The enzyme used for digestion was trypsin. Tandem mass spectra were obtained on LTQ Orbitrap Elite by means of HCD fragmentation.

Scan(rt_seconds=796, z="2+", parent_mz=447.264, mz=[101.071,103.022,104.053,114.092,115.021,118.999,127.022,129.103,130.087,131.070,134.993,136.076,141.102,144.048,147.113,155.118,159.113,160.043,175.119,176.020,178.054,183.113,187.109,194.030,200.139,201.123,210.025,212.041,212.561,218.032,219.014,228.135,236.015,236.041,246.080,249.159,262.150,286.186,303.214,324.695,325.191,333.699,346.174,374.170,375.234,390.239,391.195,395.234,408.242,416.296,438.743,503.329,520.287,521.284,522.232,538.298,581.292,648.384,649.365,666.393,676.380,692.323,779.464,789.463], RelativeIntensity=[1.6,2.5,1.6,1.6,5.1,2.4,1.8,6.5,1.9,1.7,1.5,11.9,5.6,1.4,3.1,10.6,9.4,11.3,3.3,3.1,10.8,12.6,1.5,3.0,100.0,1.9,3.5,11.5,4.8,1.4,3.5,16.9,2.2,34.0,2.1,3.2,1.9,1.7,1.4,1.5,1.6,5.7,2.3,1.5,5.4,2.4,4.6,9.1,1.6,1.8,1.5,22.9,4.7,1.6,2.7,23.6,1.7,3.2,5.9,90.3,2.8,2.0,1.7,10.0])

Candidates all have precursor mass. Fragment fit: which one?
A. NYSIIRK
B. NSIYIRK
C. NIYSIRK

The answer is C, NIYSIRK.

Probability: 99%
Fragment assignments: 129.103 y1-H2O, 130.087 y1-NH3, 136.076 immonium Y, 147.113 y1, 183.113 int. SI-H2O, 200.139 a2, 201.123 int. SI, 228.135 b2, 286.186 y2-NH3, 303.214 y2, 324.695 y5-H2O²⁺, 325.191 y5-NH3²⁺, 333.699 y5²⁺, 374.170 b3-NH3, 390.239 y6²⁺, 391.195 b3, 416.296 y3, 438.743 prec-NH3²⁺, 503.329 y4, 520.287 int. YSIR, 648.384 y5-H2O, 649.365 y5-NH3, 666.393 y5, 779.464 y6